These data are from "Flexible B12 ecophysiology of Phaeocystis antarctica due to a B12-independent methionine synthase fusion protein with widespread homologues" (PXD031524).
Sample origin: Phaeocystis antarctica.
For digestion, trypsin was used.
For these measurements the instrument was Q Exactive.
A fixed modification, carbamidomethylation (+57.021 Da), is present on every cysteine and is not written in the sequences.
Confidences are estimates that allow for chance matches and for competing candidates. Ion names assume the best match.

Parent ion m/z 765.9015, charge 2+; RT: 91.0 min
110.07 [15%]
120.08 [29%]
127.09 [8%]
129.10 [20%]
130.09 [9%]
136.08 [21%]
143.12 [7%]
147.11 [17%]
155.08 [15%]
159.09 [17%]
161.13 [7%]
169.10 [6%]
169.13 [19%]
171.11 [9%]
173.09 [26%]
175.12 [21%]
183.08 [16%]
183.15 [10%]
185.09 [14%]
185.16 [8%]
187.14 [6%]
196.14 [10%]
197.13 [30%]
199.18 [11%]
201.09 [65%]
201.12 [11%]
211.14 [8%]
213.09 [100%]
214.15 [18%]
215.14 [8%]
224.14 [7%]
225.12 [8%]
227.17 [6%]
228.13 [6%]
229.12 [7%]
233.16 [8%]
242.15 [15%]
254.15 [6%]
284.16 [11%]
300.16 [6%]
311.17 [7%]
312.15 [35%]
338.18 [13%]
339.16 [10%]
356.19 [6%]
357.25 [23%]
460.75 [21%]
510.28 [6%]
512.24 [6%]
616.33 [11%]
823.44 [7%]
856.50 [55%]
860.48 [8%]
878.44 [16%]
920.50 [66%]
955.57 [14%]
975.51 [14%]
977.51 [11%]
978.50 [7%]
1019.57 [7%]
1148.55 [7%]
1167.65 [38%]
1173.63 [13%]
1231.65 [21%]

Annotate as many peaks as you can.
120.08  Imm-F
173.09  a(2)
175.12  y(1)
183.08  b(2)-18
201.09  b(2)
300.16  b(3)
312.15  VPD internal
460.75  y(7)^2
510.28  y(8)^2
512.24  b(5)
616.33  y(10)^2
856.50  y(7)-64
920.50  y(7)
955.57  y(8)-64
1019.57  y(8)
1167.65  y(10)-64
1231.65  y(10)

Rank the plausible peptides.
{"EAVPDVPFQM(+15.99)LLR": "near certain, 99%"}
Another precursor seems to contribute: QLNPVVGYWDPLK/2 at m/z 764.91, with y(1) 147.11, b(2) 242.15, b(3) 356.19, y(3) 357.25, y(7) 878.44, y(8) 977.51, y(10) 1173.63